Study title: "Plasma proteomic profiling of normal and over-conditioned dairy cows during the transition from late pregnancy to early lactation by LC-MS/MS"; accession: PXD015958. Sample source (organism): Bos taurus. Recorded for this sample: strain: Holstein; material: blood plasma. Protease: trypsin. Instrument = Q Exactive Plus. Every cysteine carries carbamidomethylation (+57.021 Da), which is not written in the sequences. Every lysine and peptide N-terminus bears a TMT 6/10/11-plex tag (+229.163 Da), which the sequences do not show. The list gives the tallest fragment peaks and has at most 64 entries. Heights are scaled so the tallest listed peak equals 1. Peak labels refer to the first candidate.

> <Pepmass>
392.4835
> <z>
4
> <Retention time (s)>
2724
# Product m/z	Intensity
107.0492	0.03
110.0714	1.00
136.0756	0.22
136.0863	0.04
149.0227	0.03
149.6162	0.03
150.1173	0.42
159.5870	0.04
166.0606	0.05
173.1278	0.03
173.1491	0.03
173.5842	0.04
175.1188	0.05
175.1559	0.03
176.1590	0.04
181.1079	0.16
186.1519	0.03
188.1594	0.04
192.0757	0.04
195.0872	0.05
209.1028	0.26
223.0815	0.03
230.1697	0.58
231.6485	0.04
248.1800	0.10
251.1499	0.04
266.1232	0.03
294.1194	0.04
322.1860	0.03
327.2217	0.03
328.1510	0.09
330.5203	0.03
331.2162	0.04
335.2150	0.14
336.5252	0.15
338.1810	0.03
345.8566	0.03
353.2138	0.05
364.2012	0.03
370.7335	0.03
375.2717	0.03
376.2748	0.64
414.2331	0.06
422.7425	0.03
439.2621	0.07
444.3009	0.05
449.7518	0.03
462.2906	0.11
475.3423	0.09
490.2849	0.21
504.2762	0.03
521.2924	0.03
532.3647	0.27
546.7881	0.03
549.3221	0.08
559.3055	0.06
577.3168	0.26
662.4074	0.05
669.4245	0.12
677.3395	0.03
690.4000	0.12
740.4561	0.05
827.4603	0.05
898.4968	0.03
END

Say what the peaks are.
110.0714 → immonium H
136.0756 → immonium Y
181.1079 → int. HA-CO
195.0872 → int. HG
209.1028 → int. HA
230.1697 → tag ion
251.1499 → int. IH
266.1232 → int. AHG
322.1860 → int. IHA
327.2217 → b1
335.2150 → y4^2
338.1810 → int. SIH
345.8566 → b7^3
370.7335 → y5^2
376.2748 → y1
414.2331 → b5^2
439.2621 → y6^2
449.7518 → b6^2
462.2906 → a2
475.3423 → y2
490.2849 → b2
532.3647 → y3
546.7881 → b8^2
549.3221 → a3
559.3055 → b3-H2O
577.3168 → b3
662.4074 → a4
669.4245 → y4
690.4000 → b4
740.4561 → y5
827.4603 → b5
898.4968 → b6

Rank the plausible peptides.
PYSIHAHGVK, 0.99

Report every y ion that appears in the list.
y1, y2, y3, y4, y5 and y6.

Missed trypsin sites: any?
Zero.

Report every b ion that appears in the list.
b1, b2, b3, b4, b5, b6, b7 and b8.

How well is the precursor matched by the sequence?
The mass error is -2.2 ppm, as the calculated m/z is 392.4844.